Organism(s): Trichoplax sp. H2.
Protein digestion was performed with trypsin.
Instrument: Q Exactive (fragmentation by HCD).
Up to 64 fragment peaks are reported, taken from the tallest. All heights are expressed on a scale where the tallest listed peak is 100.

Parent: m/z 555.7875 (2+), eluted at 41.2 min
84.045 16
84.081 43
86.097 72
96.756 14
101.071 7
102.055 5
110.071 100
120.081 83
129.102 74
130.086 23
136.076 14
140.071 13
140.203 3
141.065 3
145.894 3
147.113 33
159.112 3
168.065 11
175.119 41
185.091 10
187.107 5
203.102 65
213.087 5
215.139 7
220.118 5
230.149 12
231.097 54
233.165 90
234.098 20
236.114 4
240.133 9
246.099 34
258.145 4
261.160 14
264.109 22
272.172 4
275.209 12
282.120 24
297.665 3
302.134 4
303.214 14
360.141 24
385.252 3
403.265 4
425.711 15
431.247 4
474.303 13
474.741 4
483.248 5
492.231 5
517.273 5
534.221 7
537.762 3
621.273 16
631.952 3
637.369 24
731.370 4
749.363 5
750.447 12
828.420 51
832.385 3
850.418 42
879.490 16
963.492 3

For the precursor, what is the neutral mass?
1109.560 Da = 2 × (m/z − 1.00728).

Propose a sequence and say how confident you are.
FITKEESEK
Match confidence: very strong, 99%

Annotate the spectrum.
- y1 +K, 147.11
- y4 +ESE, 492.23
- y5 +E, 621.27
- y6 +K, 749.36
- y7 +T, 850.42
- y7++, 425.71
- y8 +I, 963.49
- b2 +FI, 261.16
- y1-H2O, 129.10
- y1-NH3, 130.09
- y2-H2O, 258.15
- y5-H2O++, 302.13
- b6-NH3, 731.37
- a2, 233.17
- Imm-E-H2O, 84.05
- Imm-K-NH3, 84.08
- Imm-L/I, 86.10
- Imm-E, 102.06
- Imm-F, 120.08

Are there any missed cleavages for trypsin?
1 missed, following K4.